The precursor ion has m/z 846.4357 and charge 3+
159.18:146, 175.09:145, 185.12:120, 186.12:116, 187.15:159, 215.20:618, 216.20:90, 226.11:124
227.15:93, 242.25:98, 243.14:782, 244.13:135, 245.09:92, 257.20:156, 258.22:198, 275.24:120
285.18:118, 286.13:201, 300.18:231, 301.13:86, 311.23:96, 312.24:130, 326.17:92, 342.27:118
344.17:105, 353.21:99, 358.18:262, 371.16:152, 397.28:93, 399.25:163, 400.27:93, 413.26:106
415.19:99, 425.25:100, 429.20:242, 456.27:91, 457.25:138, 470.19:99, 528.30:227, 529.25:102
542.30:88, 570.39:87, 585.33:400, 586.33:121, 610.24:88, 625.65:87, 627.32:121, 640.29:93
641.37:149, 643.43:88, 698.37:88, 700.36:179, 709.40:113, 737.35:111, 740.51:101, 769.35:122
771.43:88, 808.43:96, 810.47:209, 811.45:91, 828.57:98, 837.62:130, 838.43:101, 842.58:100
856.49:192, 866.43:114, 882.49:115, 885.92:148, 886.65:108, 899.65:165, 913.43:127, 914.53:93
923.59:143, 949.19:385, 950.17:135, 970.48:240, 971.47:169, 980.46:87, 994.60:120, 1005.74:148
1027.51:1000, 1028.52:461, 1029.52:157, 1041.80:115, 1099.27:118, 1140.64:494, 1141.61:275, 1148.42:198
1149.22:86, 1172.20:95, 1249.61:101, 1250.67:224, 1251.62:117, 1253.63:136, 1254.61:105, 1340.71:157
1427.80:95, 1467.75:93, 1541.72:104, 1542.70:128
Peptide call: LEVDAIVNAANSSLLGGGGVDGCIHR
Conf.: 0.99
Elemental formula: C106H177N33O37S; Explained intensity: 50%
Ion assignments:
| m/z | ion |
|---|---|
| 175.09 | y1 |
| 215.20 | a2 |
| 243.14 | b2 |
| 312.24 | y2 |
| 342.27 | b3 |
| 425.25 | y3 |
| 457.25 | b4 |
| 528.30 | y4 or b5 |
| 585.33 | y5 |
| 586.33 | y5 isotope |
| 627.32 | y13^2 |
| 641.37 | b6 |
| 700.36 | y6 |
| 740.51 | b7 |
| 771.43 | y16^2 |
| 842.58 | y18^2 |
| 856.49 | y8 |
| 899.65 | y19^2 |
| 913.43 | y9 |
| 914.53 | y9 isotope |
| 949.19 | y20^2 |
| 970.48 | y10 |
| 971.47 | y10 isotope |
| 1005.74 | y21^2 or b22^2 |
| 1027.51 | y11 |
| 1028.52 | y11 isotope |
| 1140.64 | y12 |
| 1141.61 | y12 isotope |
| 1148.42 | y24^2 |
| 1253.63 | y13 |
| 1254.61 | y13 isotope |
| 1340.71 | y14 |
| 1427.80 | y15 |
| 1541.72 | y16 |

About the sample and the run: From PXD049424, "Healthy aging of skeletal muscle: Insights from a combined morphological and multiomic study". The sample was taken from Homo sapiens. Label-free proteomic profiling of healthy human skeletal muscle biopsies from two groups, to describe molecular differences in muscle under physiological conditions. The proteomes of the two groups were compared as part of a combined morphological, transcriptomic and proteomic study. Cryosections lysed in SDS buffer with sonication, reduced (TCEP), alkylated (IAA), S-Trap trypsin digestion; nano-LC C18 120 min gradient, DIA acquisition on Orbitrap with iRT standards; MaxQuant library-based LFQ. Recorded for this sample: material: skeletal muscle biopsy; clinical group: healthy (no neuromuscular disorder); extract: whole tissue protein lysate, tryptic digest. Digestion of the proteins employed trypsin. Instrument: Orbitrap Fusion Lumos; fragmentation: HCD. MS2 resolution: low (0.5 m/z tolerance).